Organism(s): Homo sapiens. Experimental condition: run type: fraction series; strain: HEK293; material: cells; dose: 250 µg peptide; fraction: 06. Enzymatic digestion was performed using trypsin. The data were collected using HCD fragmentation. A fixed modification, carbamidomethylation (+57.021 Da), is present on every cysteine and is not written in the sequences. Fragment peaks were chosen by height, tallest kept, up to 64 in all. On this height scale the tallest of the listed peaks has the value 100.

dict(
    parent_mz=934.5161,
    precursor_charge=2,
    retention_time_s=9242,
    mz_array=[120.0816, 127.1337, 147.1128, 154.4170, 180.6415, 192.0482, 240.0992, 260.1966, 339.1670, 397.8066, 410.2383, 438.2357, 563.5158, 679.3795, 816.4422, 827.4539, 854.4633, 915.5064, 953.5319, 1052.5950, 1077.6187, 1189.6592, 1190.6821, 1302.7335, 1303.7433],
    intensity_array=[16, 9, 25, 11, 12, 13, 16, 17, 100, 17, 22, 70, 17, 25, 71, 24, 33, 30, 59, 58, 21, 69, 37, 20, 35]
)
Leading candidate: (pyro)-QQVVQLHVVSSVSSFLK, probability 99%
Chemical formula: C85H138N22O25 | Monoisotopic mass: 1867.0203 Da | Source protein: HEAT repeat-containing protein 5A (HEATR5A, Q86XA9) | Position in protein: 817-833 | Stretches of unproven order: Q1-Q2, S10-F15
Identified fragments: 147.1128 y(1); 260.1966 y(2); 854.4633 y(8); 953.5319 y(9); 1052.5950 y(10); 1189.6592 y(11); 1302.7335 y(12); 240.0992 b(2); 339.1670 b(3); 438.2357 b(4); 679.3795 b(6); 816.4422 b(7); 915.5064 b(8); 410.2383 a(4); 120.0816 Imm-F